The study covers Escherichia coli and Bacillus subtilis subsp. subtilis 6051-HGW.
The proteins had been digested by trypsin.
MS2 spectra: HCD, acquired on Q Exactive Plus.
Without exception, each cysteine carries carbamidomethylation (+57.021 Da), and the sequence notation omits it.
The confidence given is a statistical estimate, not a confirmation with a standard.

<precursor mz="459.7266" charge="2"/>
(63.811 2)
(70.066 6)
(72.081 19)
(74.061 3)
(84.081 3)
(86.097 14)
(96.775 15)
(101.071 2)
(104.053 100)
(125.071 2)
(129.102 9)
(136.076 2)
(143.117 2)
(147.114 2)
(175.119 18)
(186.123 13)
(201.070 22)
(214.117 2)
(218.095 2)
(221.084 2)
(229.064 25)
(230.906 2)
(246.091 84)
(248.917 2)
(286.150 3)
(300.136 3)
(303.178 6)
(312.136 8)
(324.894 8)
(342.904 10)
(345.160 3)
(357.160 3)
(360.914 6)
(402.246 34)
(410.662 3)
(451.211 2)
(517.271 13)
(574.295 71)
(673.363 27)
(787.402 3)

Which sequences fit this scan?
MNVGDVQR
Match probability: 99%

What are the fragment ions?
y1 175.119
y2 303.178
y3 402.246
y4 517.271
y5 574.295
y6 673.363
y7 787.402
b2 246.091
b3 345.160
y2-NH3 286.150
b2-NH3 229.064
a2 218.095
precursor-NH3²⁺ 451.211
int NV-CO 186.123
int NV 214.117
immonium V 72.081
immonium Q 101.071
immonium M 104.053

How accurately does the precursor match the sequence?
-0.3 ppm, based on a calculated m/z of 459.7267.

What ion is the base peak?
The ion observed at m/z 104.053 is immonium M. It represents the immonium ion of methionine.

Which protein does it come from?
Flagellar M-ring protein (fliF, P25798, Escherichia coli), residues 369 to 376.

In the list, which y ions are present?
y1, y2, y3, y4, y5, y6 and y7.